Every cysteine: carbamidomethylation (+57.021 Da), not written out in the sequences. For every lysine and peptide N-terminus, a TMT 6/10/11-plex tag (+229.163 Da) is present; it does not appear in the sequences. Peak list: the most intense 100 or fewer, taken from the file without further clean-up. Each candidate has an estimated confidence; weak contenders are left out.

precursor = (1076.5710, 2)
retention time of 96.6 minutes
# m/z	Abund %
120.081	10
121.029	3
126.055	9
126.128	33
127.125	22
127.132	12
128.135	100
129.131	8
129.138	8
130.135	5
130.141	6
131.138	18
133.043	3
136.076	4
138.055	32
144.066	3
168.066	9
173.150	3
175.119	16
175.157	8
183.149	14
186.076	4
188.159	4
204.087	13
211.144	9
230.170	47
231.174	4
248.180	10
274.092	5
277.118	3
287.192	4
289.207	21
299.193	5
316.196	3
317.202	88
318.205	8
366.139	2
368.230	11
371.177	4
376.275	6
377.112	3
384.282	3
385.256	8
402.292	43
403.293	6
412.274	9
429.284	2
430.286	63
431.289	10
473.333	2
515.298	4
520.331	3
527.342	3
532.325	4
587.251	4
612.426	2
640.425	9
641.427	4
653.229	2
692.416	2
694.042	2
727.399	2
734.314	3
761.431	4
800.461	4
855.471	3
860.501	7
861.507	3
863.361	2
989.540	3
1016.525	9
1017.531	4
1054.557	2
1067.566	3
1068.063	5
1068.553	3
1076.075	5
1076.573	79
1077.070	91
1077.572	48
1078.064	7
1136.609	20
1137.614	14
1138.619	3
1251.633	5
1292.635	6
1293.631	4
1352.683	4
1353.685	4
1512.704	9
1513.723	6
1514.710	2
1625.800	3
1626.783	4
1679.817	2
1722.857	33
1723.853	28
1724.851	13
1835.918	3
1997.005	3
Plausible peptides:
- SIPICTDFEVTQFPLR (confident)
Chemical formula: C95[13C]4H155N22[15N]O28S
Calculated monoisotopic mass: 2151.1237 Da
Protein match: SPARC (SPARCL1, A0A8P0PH25)
Residues: 529-544
Peak annotations:
120.08,immonium F
126.13,reporter ion
127.13,reporter ion
127.13,reporter ion
128.14,reporter ion
129.13,reporter ion
129.14,reporter ion
130.14,reporter ion
130.14,reporter ion
131.14,reporter ion
133.04,immonium C(cam)
175.12,y1
183.15,internal-IP-CO
211.14,internal-IP
230.17,cleaved tag
231.17,cleaved tag iso1
277.12,internal-FE
289.21,a1
317.20,b1
318.21,b1 iso1
368.23,y3-NH3
371.18,internal-PIC
377.11,internal-CTD
385.26,y3
402.29,a2
403.29,a2 iso1
412.27,b2-H2O
430.29,b2
431.29,b2 iso1
515.30,y4-NH3
527.34,b3
532.33,y4
587.25,internal-PICTD
612.43,a4
640.43,b4
641.43,b4 iso1
734.31,internal-PICTDF
761.43,y6
800.46,b5
860.50,y7
861.51,y7 iso1
989.54,y8
1016.53,b7
1017.53,b7 iso1
1067.57,p-H2O(2+)
1068.06,p-NH3(2+)
1076.57,p(2+)
1077.07,p(2+) iso1
1077.57,p(2+) iso2
1078.06,p(2+) iso3
1136.61,y9
1137.61,y9 iso1
1138.62,y9 iso2
1251.63,y10
1292.64,b9
1293.63,b9 iso1
1352.68,y11
1353.69,y11 iso1
1512.70,y12
1625.80,y13
1722.86,y14
1723.85,y14 iso1
1724.85,y14 iso2
1835.92,y15

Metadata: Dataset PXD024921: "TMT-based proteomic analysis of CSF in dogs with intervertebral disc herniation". The sample analysed here came from Canis lupus familiaris. Recorded for this sample: material: cerebrospinal fluid; multiplexed groups: intervertebral disc herniation and healthy control, with pooled internal standard. Proteins were digested with trypsin. The experiment used Q Exactive Plus as its mass spectrometer.